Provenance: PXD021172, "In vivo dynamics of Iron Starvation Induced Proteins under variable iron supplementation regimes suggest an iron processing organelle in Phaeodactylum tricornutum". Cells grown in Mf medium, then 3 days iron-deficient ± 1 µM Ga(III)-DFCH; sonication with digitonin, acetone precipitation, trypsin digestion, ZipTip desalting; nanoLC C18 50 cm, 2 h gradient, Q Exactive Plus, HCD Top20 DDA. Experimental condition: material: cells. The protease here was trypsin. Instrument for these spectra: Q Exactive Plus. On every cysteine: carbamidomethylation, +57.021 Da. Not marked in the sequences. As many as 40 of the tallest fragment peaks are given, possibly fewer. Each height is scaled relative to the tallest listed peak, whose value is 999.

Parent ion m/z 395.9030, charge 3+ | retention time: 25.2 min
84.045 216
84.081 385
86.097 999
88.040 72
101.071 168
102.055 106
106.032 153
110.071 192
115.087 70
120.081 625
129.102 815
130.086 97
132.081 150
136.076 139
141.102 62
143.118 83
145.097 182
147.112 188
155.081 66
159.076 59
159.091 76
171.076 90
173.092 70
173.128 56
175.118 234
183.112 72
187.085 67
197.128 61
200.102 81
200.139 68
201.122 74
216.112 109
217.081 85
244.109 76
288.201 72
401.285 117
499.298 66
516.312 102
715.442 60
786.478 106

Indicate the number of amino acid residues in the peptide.
Number of residues: 11.

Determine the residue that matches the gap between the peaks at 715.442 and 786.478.
The difference is 71.036, which corresponds to alanine (A), residue mass 71.037.

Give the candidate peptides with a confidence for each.
TAQVAAKDLLR, probability 99%

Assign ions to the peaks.
86.097 L/I immonium, 84.081 K-17 immonium, 175.118 y1, 84.045 Q-17 immonium, 145.097 a2, 101.071 Q immonium, 401.285 y3, 786.478 y7, 516.312 y4, 88.040 D immonium, 288.201 y2, 173.092 b2, 155.081 b2-18, 715.442 y6

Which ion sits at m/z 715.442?
m/z 715.442 is y6: the last 6 residues (AKDLLR), charge 1+.